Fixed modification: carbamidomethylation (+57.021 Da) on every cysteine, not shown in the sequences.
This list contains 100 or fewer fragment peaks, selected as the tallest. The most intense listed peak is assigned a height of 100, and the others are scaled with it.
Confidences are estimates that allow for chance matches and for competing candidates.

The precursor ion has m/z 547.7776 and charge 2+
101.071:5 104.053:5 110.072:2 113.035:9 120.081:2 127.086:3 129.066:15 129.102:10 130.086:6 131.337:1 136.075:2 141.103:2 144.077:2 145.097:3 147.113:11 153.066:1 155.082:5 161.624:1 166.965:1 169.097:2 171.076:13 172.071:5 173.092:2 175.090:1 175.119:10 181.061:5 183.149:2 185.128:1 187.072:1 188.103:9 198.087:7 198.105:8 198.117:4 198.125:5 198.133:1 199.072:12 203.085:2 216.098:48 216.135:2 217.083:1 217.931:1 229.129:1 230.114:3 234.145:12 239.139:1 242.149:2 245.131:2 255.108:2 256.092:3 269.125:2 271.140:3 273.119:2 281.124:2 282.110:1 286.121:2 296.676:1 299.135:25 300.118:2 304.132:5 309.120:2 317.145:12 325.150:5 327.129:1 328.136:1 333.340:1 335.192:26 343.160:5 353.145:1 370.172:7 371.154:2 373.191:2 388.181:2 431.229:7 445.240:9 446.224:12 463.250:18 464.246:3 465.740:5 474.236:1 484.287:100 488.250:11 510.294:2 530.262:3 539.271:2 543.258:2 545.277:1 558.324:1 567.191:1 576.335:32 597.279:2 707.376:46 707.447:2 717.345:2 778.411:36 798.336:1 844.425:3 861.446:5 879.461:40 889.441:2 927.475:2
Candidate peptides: {"TNTAMIQTSK": "99%"}
Modified residues: none | Chemical formula: C44H79N13O17S | Monoisotopic mass: 1093.5438 Da | Precursor mass error: -2.8 ppm | Intensity explained: 63% | Species: Homo sapiens
Fragment matches:
ion	m/z
b2	216.098
y6	707.376
y8	879.461
y7	778.411
y5	576.335
y3	335.192
b3-H2O	299.135
y4	463.250
y4-NH3	446.224
y2	234.145
b3	317.145
b2-NH3	199.072
y9-H2O++	488.250
y1	147.113
y1-H2O	129.102
y4-H2O	445.240
a2	188.103
b2-H2O	198.087
y8-H2O++	431.229
b4-H2O	370.172
y1-NH3	130.086
internal TA-H2O	155.082
y8-H2O	861.446
internal TAM	304.132
M immonium	104.053
Q immonium	101.071
internal TA-CO	145.097
internal QT	230.114
internal MIQ	373.191
b3-NH3	300.118
y2-H2O	216.135
internal MI	245.131
internal IQ	242.149
b4	388.181
precursor-NH3++	539.271
internal TAM-H2O	286.121
internal TA	173.092
internal AM	203.085
b4-NH3	371.154
internal AM-CO	175.090
y5-H2O	558.324
internal MIQT	474.236

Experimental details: The origin of the sample is Homo sapiens. Note that fragmentation was by HCD.